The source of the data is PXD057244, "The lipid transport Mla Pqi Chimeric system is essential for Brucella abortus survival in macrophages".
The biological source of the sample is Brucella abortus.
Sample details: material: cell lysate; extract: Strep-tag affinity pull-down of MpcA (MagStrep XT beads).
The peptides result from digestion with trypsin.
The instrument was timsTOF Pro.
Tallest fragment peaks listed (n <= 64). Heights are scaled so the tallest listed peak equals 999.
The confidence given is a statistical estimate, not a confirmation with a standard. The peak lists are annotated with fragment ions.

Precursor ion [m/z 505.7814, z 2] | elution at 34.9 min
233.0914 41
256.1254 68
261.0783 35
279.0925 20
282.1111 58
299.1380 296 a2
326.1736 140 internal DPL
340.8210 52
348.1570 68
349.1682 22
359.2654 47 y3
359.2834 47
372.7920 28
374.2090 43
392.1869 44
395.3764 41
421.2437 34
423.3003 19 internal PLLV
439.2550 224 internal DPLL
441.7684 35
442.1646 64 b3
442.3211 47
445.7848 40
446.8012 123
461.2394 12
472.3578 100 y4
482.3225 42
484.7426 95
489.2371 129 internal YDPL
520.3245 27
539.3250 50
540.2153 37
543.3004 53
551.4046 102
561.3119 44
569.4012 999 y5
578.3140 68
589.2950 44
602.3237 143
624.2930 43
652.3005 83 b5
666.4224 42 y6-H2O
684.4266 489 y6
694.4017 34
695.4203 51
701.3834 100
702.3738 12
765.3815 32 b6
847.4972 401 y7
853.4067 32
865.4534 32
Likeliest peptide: YYDPLLVK
P(correct): 0.99
Error: -0.2 ppm
Bonds covered: 6 of 7
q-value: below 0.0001
From protein: Pyruvate carboxylase (pyc, Q57BA2)
Residues: 402-409
Species: Brucella abortus
Measured neutral mass: 1009.548 Da
Stretches of unproven order: V7-K8